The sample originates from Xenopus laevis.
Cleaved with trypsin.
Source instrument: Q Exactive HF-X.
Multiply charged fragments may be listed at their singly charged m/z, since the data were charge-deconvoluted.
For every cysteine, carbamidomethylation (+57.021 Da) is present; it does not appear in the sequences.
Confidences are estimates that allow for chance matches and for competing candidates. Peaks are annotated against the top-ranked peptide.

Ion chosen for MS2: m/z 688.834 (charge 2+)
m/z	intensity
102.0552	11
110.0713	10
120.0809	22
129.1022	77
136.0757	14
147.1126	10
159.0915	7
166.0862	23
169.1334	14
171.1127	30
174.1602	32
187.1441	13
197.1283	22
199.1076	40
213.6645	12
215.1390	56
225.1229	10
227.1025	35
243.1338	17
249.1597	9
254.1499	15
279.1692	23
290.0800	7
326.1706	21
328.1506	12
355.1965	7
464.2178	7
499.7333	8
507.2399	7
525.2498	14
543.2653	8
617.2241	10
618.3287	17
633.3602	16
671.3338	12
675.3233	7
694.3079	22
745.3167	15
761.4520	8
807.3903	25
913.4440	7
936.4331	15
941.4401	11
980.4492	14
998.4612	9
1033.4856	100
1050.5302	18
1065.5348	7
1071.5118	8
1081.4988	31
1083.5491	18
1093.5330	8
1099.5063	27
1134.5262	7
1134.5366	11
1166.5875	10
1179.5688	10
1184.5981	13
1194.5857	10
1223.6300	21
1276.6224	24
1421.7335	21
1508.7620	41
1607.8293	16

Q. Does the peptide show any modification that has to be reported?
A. No modification to report.

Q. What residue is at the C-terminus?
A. K, that is, lysine.

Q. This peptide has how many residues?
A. Its length is 12 residues.

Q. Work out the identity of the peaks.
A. y9 1033.4856; y1-H2O 129.1022; a2 215.1390; y7 807.3903; y6 694.3079; b3-H2O 326.1706; b2 243.1338; y8 936.4331; internal TPE 328.1506; y10 1134.5366; a1 102.0552; b2-H2O 225.1229; y1 147.1126; y4 464.2178; b8 913.4440

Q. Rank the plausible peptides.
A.
#1 EITPEITEMADK (prob. 99%)